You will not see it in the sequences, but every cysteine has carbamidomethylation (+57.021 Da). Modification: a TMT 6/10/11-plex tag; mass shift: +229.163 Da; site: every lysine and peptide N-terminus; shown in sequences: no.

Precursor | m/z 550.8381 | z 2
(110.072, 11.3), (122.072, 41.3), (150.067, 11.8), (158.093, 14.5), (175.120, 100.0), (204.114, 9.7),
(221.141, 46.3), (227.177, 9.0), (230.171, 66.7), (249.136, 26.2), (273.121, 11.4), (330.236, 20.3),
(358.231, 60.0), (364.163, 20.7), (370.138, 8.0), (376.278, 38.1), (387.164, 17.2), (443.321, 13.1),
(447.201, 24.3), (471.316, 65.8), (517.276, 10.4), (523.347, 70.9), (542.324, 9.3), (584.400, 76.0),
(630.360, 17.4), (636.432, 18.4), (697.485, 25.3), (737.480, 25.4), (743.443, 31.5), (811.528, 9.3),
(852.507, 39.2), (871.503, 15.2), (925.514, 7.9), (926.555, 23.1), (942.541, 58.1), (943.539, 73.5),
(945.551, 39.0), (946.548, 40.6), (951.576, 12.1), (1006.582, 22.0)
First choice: QILINDR
How sure: firm
PTMs: only the fixed ones | Molecular formula: C45[13C]4H86N13[15N]O14 | Monoisotopic mass: 1099.6552 Da | Precursor mass error: +5.8 ppm | Bonds covered: 6 of 6 | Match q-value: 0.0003 | Protein's organism: Desulfitobacterium hafniense | Measured neutral mass: 1099.662 Da | Stretches of unproven order: none
Peak assignments:
175.120 → y1 +R
517.276 → y4 +IND
630.360 → y5 +L
743.443 → y6 +I
358.231 → b1 +Q
471.316 → b2 +I
584.400 → b3 +L
697.485 → b4 +I
811.528 → b5 +N
926.555 → b6 +D
158.093 → y1-NH3
273.121 → y2-NH3
387.164 → y3-NH3
330.236 → a1
443.321 → a2
542.324 → prec-NH3++
227.177 → internal-IL
230.171 → whole tag

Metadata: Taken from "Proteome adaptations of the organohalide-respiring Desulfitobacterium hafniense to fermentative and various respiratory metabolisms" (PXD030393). Sampled organism(s): Desulfitobacterium hafniense DCB-2. Experimental condition: strain: DCB-2; material: cells; extract: OFF-Gel peptide fraction; fraction: 05. Enzyme used for proteolysis: trypsin. The spectra come from Orbitrap Fusion Lumos, and fragmentation was by HCD.